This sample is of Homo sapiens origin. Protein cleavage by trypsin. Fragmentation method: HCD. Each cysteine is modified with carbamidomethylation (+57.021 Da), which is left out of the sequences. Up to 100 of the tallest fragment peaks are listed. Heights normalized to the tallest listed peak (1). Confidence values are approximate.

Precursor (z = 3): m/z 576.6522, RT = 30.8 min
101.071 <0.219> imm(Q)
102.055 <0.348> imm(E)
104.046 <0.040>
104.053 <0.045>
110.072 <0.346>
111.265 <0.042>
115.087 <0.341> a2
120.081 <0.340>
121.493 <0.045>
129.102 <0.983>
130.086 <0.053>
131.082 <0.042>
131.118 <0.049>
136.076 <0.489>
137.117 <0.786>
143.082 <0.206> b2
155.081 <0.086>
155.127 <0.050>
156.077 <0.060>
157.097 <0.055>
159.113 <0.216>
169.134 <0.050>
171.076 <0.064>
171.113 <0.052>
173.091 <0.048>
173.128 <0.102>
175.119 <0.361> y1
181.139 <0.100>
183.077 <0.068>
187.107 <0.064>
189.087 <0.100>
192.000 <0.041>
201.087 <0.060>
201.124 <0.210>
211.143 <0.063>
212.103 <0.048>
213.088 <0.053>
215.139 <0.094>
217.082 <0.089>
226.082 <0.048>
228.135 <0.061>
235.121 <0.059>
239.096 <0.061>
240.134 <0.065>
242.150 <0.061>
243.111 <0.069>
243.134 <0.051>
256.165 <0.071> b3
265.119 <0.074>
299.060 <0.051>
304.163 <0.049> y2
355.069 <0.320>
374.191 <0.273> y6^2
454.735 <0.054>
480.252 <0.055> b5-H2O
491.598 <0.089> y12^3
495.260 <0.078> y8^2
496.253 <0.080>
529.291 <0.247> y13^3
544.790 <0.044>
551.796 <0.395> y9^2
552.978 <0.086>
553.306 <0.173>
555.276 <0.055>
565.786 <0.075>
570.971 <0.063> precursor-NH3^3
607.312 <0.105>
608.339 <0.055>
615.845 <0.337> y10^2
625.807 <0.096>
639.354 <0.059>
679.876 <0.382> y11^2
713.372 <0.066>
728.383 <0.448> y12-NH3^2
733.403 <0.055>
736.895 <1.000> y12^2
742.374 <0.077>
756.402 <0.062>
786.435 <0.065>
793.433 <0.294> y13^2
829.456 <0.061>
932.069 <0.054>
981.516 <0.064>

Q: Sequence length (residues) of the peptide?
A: 15 amino acid residues.

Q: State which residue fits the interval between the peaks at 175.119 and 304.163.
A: That is a gap of 129.044, so it matches glutamate (E) (residue mass 129.043).

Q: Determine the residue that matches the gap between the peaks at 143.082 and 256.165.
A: A gap of 113.083 fits leucine or isoleucine (L/I), residue mass 113.084.

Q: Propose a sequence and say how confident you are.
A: AAINQKLIETGERER (99%)